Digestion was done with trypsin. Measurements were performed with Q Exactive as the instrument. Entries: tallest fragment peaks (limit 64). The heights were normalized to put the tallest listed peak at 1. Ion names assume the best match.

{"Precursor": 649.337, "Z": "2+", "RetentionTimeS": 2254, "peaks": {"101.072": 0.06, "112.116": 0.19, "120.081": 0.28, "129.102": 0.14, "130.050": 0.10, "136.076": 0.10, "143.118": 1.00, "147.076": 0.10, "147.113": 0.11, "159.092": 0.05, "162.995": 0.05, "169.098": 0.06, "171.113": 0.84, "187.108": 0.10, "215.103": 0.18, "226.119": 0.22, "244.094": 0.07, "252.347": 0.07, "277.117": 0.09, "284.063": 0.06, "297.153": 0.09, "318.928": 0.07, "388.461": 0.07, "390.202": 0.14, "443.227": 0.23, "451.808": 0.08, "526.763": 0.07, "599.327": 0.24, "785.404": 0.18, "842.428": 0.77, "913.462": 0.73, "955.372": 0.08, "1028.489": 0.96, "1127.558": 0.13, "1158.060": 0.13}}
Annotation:
immonium Q 101.07
y1-NH3 130.05
a2 143.12
y1 147.08
immonium W 159.09
b2 171.11
internal VD-CO 187.11
internal VD 215.10
internal PQ 226.12
internal DAG 244.09
internal PQA 297.15
y4 443.23
y5 599.33
y6 785.40
y7 842.43
y8 913.46
y9 1028.49
y10 1127.56
ID: AVVDAGWRPQAQ [99%]
PTMs: none; Calculated monoisotopic mass: 1296.6575 Da; Intensity explained: 77%; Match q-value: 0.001; Protein: Electron transfer flavoprotein subunit alpha (TPE_1253, S5ZZM0); Position in protein: 250-261; Precursor neutral mass: 1296.659 Da; Cleavage: one end was not made by the enzyme